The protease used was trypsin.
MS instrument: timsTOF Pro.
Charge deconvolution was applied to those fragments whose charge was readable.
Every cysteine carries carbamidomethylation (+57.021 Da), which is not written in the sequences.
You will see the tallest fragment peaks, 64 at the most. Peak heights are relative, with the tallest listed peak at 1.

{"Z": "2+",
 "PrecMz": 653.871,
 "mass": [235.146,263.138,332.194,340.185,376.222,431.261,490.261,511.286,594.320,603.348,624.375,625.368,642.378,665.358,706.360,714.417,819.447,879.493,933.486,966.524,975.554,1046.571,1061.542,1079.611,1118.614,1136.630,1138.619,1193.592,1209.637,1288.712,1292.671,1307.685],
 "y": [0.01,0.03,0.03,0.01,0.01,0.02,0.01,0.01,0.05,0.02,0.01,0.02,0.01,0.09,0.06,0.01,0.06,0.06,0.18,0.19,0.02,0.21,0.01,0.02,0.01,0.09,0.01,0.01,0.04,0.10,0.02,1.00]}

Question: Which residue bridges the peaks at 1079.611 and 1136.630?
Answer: Measured gap 57.019 versus residue mass 57.021: a match to glycine (G).

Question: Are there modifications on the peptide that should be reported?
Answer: Yes, report hydroxyisobutyrylation on K6.

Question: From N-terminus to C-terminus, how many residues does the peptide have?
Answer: Number of residues: 12.

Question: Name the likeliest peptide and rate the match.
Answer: GLGLSK[hydroxyisobutyryl]AYVGQK - 90%

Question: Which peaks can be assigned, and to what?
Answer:
- 332.194: y3
- 431.261: y4
- 594.320: y5
- 665.358: y6
- 879.493: y7
- 966.524: y8
- 1079.611: y9
- 1136.630: y10
- 625.368: y11^2
- 642.378: b6
- 975.554: b9
- 1118.614: y10-18
- 624.375: b6-18